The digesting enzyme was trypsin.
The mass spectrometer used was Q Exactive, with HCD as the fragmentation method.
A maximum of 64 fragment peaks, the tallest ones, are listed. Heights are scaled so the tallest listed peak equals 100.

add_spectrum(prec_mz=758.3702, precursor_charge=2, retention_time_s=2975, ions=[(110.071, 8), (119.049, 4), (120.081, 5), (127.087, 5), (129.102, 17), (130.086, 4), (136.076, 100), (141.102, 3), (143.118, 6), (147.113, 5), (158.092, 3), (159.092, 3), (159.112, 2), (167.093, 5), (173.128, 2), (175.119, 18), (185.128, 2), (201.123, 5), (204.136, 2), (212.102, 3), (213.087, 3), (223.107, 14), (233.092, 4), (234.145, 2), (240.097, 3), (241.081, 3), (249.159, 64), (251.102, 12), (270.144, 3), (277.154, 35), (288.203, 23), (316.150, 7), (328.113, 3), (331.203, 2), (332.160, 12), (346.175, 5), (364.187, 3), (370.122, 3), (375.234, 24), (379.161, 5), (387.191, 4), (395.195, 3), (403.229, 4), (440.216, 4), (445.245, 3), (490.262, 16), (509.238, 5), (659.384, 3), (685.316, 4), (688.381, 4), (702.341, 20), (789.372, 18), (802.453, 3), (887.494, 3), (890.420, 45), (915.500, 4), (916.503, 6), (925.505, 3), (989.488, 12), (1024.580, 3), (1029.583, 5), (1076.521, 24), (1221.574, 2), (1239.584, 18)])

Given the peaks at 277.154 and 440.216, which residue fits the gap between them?
The interval measures 163.062 and matches tyrosine (Y), residue mass 163.063.

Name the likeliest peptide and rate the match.
YLYSVTSPDDSLR - 0.99

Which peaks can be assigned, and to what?
y1 = 175.119 | y2 = 288.203 | y3 = 375.234 | y4 = 490.262 | y6 = 702.341 | y7 = 789.372 | y8 = 890.420 | y9 = 989.488 | y10 = 1076.521 | y11 = 1239.584 | b2 = 277.154 | b3 = 440.216 | y1-NH3 = 158.092 | y6-NH3 = 685.316 | y11-H2O = 1221.574 | b4-H2O = 509.238 | a2 = 249.159 | int. VT-CO = 173.128 | int. VT = 201.123 | int. PD = 213.087 | int. YS-CO = 223.107 | int. YS-H2O = 233.092 | int. YS = 251.102 | int. DSL = 316.150 | int. PDD = 328.113 | int. LYS-H2O = 346.175 | int. LYS = 364.187 | immonium Y = 136.076

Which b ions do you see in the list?
b2 and b3.